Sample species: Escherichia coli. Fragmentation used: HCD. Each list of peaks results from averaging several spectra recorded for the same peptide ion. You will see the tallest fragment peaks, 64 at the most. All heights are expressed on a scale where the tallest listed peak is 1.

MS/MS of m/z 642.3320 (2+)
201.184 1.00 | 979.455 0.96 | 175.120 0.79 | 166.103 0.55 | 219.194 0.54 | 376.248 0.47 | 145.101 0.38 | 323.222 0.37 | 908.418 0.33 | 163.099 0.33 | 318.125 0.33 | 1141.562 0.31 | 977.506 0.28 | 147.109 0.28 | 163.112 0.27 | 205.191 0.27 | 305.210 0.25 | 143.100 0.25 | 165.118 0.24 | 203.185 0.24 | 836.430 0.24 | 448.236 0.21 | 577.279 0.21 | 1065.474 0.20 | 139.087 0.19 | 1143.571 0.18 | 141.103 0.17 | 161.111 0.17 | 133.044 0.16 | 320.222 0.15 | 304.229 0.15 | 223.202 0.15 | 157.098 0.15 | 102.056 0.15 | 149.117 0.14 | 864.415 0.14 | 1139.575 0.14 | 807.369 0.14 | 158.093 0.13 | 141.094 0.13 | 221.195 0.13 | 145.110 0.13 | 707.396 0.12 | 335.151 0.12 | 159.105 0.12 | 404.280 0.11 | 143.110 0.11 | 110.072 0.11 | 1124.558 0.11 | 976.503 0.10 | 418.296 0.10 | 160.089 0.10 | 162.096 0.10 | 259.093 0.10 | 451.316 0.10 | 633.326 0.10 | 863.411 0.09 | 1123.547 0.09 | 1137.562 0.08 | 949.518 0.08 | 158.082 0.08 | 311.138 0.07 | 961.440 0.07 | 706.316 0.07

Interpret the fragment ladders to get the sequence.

Precursor m/z 642.3320, charge 2+, neutral mass 1282.649 Da.

y series, C-terminal residue first, counted from water plus a proton (19.018):
y1 175.120: +156.102 = R
y ion 335.151: +160.031 = possibly C + G
y ion 448.236: +113.085 = L/I
y ion 577.279: +129.043 = E
y ion 706.316: +129.037 = E
y ion 807.369: +101.053 = T
y ion 908.418: +101.049 = T
From: last y ion; to: whole peptide (MH+); difference: 375.24 = A with the terminal +304.21

The b ladder begins at 1.007 (a proton) and is read from the N-terminus:
b1 376.248: +375.241 = A with the terminal +304.21
b ion 707.396: +331.148 = a stretch of undetermined residues
b ion 836.430: +129.034 = E
b ion 949.518: +113.088 = L/I
Last b ion to MH+ minus water: 316.13 = a stretch of undetermined residues

Combined: (+304.21)-ATTEEL<gap 160.031>R. These steps give only the mass of each gap. L is written for L/I.

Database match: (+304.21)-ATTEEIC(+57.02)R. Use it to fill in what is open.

C(+57.02) accounts for the 160.031 gap (calc. 160.031).
Whole peptide: calculated 1282.649 Da, measured 1282.649.

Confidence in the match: secure, 99%
Explained peaks: 102.056 Imm-E | 133.044 Imm-C(cam) | 158.093 y1-NH3 | 175.120 y1 | 305.210 tag ion | 318.125 y2-NH3 | 335.151 y2 | 376.248 b1 | 448.236 y3 | 577.279 y4 | 633.326 parent-H2O(2+) | 706.316 y5 | 707.396 b4 | 807.369 y6 | 836.430 b5 | 908.418 y7 | 949.518 b6